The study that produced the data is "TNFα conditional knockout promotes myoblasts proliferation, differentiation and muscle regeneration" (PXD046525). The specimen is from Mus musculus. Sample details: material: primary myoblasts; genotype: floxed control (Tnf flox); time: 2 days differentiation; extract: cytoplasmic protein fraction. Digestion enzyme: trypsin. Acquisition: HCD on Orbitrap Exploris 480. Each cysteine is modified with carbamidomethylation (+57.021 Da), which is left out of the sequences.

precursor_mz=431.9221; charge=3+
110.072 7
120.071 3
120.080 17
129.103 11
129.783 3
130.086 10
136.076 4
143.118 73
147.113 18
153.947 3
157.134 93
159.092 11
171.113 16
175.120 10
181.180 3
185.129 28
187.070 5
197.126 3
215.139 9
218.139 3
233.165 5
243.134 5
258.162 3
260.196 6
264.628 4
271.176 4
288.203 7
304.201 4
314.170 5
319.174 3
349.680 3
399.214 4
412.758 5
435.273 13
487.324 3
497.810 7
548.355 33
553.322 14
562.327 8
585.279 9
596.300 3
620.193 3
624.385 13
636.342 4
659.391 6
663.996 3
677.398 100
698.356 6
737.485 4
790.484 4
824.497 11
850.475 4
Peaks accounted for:
147.113	y1
260.196	y2
487.324	y4
624.385	y5
824.497	y7
412.758	y7^2
497.810	y9^2
562.327	y10^2
171.113	b2
129.103	y1-18
130.086	y1-17
553.322	y10-18^2
143.118	a2
110.072	immonium H
Sequence: GIEGLSLHNILK
Probability: 0.99
Modified residues: none; Molecular formula: C58H100N16O17; Theoretical neutral mass: 1292.7452 Da; Error: -0.6 ppm; Intensity explained: 32%; Bonds covered: 7 of 11; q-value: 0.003; Protein match: UDP-glucose:glycoprotein glucosyltransferase 1 (Uggt1, Q6P5E4); Protein positions: 428-439; Termini: one end was not made by the enzyme